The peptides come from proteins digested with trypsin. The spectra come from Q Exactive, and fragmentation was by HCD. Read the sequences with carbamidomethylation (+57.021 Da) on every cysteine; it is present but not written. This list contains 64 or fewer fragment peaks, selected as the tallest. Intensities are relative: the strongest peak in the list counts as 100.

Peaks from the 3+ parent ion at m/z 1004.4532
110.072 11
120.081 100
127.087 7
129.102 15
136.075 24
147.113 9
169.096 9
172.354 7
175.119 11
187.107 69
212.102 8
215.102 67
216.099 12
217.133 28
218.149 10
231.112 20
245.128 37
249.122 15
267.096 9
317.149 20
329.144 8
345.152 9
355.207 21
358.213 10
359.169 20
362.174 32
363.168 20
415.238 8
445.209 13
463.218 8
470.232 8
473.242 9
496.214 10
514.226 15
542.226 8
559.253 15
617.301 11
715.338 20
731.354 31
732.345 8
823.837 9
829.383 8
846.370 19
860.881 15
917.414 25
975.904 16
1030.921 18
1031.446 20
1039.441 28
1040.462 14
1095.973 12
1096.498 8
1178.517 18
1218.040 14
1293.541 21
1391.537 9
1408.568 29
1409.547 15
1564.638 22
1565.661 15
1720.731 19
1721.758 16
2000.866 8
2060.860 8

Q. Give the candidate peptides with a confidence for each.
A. DVFTNPFIGAGGN[Deamidated]GVGVDDFNADNFDHAK
Posterior probability: 90%

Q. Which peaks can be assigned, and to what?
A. H immonium at 110.072 | F immonium at 120.081 | y1-H2O at 129.102 | y1 at 147.113 | a2 at 187.107 | NP internal at 212.102 | b2 at 215.102 | TN internal at 216.099 | PF-CO internal at 217.133 | y2 at 218.149 | FT-H2O internal at 231.112 | PF internal at 245.128 | FT internal at 249.122 | GN[Deamidated]GV internal at 329.144 | y3 at 355.207 | PFI internal at 358.213 | NPF internal at 359.169 | b3 at 362.174 | b4-H2O at 445.209 | b4 at 463.218 | y4 at 470.232 | b5-H2O at 559.253 | y5 at 617.301 | y6 at 731.354 | y7 at 846.370 | y16++ at 860.881 | y8 at 917.414 | y21-NH3++ at 1030.921 | y9 at 1031.446 | y21++ at 1039.441 | y22++ at 1095.973 | y10 at 1178.517 | y24++ at 1218.040 | y11 at 1293.541 | y12-NH3 at 1391.537 | y12 at 1408.568 | y14 at 1564.638 | y16 at 1720.731 | y21-NH3 at 2060.860

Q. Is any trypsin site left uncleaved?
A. Zero missed sites.